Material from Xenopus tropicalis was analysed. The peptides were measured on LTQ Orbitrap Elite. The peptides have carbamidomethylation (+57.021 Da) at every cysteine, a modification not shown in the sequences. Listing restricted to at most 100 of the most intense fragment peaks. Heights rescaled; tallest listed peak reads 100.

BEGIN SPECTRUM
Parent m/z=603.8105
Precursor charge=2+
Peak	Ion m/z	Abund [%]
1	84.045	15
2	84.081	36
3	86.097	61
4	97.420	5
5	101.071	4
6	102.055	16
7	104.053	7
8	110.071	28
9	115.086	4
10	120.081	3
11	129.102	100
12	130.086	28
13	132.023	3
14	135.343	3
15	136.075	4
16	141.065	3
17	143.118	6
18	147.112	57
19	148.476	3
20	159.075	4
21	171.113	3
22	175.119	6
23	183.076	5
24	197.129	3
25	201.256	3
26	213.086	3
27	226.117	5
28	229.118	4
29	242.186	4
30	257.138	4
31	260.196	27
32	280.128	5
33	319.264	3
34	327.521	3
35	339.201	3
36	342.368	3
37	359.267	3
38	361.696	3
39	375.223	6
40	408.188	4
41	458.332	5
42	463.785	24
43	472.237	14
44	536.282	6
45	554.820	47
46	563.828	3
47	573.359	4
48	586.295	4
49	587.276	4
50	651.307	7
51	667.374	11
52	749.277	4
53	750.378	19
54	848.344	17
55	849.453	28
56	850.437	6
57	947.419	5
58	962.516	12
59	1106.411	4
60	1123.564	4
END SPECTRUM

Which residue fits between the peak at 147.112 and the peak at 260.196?
The interval measures 113.084 and matches leucine or isoleucine (L/I), residue mass 113.084.

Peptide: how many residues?
10 residues.

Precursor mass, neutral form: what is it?
By the relation M = (m/z − 1.00728) × 2, M is 1205.606 Da.

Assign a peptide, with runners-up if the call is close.
(+42.01)-GT(+79.97)PQKDVVIK [near certain, 99%]

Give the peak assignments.
84.045: imm(Q-NH3); 84.081: imm(K-NH3); 86.097: imm(L/I); 101.071: imm(Q); 129.102: y1-H2O; 130.086: y1-NH3; 147.112: y1; 183.076: b2-H3PO4; 226.117: PQ internal; 242.186: y2-H2O; 260.196: y2; 280.128: b3-H3PO4; 359.267: y3; 408.188: b4-H3PO4; 458.332: y4; 463.785: y8^2+; 536.282: b5-H3PO4; 554.820: prec-H3PO4^2+; 573.359: y5; 651.307: b6-H3PO4; 667.374: PQKDVV internal; 749.277: b6; 750.378: b7-H3PO4; 848.344: b7; 947.419: b8

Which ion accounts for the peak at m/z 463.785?
The ion y8^2+ accounts for m/z 463.785: the last 8 residues (PQKDVVIK), charge 2+.

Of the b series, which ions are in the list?
b6, b7 and b8.

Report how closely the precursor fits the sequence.
The theoretical m/z is 603.8101, which gives an error of +0.6 ppm.

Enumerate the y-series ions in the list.
y1, y2, y3, y4, y5 and y8.